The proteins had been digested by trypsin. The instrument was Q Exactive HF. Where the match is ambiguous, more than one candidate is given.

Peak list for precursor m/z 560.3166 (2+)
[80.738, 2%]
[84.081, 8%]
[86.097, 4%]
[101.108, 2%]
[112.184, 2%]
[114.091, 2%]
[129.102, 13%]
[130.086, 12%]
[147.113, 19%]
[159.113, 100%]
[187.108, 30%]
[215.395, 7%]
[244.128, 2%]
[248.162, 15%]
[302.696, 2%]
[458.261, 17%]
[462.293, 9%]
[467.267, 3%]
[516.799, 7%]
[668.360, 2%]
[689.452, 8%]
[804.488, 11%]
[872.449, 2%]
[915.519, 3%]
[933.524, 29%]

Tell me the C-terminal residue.
Lysine, written K.

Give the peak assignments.
84.08 Imm-K-NH3, 86.10 Imm-L/I, 101.11 Imm-K, 129.10 y1-H2O, 130.09 y1-NH3, 147.11 y1, 159.11 a2, 187.11 b2, 244.13 int. DK, 248.16 y2, 458.26 y8-H2O 2+, 462.29 y4, 467.27 y8 2+, 516.80 y9 2+, 689.45 y6, 804.49 y7, 915.52 y8-H2O, 933.52 y8

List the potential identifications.
SVEDKVTLTK
Reliability: very high
Could also be: none close